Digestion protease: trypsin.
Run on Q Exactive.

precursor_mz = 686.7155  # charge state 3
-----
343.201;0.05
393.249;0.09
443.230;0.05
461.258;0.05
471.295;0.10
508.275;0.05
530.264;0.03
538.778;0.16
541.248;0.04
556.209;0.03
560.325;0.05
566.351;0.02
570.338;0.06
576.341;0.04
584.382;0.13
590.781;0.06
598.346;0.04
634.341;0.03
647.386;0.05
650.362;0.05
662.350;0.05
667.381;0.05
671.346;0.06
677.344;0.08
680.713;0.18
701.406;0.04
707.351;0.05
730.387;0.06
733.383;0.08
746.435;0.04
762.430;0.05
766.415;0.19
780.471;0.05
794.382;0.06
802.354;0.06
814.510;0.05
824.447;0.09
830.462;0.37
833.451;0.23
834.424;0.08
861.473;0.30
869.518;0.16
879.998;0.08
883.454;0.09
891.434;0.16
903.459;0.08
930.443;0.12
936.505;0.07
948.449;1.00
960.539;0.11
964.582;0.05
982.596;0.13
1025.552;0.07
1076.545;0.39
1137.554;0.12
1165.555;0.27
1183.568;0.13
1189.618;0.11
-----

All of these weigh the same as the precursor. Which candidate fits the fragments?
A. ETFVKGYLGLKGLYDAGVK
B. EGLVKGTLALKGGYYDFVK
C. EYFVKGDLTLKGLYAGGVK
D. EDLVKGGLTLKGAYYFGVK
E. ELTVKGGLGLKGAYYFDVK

B
Looking at matched b and y ions, we get 1 for A, 15 for B, 0 for C, 0 for D and 3 for E.

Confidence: firm
Fragment matches:
* 343.201 = b7²⁺
* 393.249 = y3
* 508.275 = y4
* 530.264 = y9-NH3²⁺
* 538.778 = y9²⁺
* 667.381 = b7-H2O
* 671.346 = y5
* 680.713 = precursor-H2O³⁺
* 766.415 = y14²⁺
* 780.471 = b8-H2O
* 824.447 = b16-H2O²⁺
* 830.462 = y15²⁺
* 833.451 = b16²⁺
* 869.518 = b9
* 879.998 = y16²⁺
* 891.434 = y7
* 930.443 = y8-H2O
* 948.449 = y8
* 964.582 = b10-H2O
* 982.596 = b10
* 1076.545 = y9
* 1189.618 = y10